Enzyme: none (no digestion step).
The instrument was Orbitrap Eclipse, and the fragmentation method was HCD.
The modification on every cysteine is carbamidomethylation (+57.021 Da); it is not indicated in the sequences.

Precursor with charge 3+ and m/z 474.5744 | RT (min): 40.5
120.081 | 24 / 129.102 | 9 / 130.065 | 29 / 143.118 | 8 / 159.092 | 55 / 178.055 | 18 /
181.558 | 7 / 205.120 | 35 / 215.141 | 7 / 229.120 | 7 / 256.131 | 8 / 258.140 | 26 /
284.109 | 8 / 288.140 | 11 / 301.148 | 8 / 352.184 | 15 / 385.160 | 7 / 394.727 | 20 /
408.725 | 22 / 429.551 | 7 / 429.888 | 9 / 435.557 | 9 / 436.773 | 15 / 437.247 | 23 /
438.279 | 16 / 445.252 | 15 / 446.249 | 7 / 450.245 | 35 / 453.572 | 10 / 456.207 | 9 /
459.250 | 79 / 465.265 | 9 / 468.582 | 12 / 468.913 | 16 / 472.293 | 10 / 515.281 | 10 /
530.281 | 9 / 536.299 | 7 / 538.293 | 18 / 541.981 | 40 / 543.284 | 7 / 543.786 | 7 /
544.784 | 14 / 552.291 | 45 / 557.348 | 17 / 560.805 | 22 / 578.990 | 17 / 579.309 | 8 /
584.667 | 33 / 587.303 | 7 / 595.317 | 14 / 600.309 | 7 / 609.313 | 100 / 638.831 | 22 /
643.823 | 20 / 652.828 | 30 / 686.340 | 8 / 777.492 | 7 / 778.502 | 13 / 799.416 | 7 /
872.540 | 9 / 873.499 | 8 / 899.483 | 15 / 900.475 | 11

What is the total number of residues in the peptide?
It contains 12 residues.

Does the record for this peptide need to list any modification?
No, none to report.

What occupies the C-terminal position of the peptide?
Valine, symbol V.

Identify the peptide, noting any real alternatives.
1) RRSDTSLTWNSV (99%)

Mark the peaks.
imm(W) 159.092
y2 205.120
int. LT 215.141
b4^2 258.140
int. TW 288.140
b6^2 352.184
b7^2 408.725
b8-H2O^2 450.245
b8^2 459.250
parent-H2O^3 468.582
parent-NH3^3 468.913
b4 515.281
b9-H2O^2 543.284
b9-H2O^2+i 543.786
b9^2 552.291
b10-H2O^2 600.309
b10^2 609.313
b11-H2O^2 643.823
b11^2 652.828
b7-NH3 799.416
b8-H2O 899.483
b8-NH3 900.475

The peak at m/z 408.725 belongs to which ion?
At m/z 408.725 the ion is b7^2, which denotes the first 7 residues (RRSDTSL), charge 2+.

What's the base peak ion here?
At m/z 609.313: b10^2, corresponding to the first 10 residues (RRSDTSLTWN), charge 2+.